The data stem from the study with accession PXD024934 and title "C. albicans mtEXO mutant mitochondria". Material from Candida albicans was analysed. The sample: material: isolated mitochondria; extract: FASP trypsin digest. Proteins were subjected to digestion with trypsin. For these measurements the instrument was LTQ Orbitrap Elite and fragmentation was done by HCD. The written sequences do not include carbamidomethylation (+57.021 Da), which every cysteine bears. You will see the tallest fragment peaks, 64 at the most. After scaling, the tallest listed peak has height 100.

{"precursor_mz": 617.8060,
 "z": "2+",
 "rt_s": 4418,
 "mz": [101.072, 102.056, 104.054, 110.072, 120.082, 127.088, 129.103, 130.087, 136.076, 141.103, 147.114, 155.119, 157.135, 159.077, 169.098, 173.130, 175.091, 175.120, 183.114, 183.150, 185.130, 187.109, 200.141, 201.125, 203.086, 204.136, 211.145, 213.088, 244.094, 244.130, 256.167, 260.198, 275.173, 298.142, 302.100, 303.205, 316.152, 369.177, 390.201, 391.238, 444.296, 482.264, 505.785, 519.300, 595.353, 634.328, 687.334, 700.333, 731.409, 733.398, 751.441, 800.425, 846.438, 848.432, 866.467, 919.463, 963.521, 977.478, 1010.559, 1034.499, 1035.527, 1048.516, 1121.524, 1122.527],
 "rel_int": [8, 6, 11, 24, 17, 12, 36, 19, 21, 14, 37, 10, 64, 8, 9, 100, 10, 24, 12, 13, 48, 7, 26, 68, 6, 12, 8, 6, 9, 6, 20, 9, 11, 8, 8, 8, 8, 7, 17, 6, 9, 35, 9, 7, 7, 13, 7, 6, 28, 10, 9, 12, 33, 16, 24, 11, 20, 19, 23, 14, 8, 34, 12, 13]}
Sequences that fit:
  LSDADVDQMIK | 0.99
Chemical formula: C51H87N13O20S | Share of listed intensity explained: 38% | Cleavages seen: 10 of 10 | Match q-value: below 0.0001 | Protein's organism: Candida albicans | Residues whose order the peaks leave open: none
Assigned peaks: immonium Q = 101.072; immonium M = 104.054; y1-H2O+ = 129.103; y1-NH3+ = 130.087; y1+ = 147.114; a2+ = 173.130; b2-H2O+ = 183.114; b2+ = 201.125; y2+ = 260.198; b3-H2O+ = 298.142; int DAD = 302.100; b3+ = 316.152; b4-H2O+ = 369.177; y3+ = 391.238; y4+ = 519.300; y5+ = 634.328; y6+ = 733.398; y7+ = 848.432; y8+ = 919.463; y9+ = 1034.499; y10+ = 1121.524; y10+ 13C = 1122.527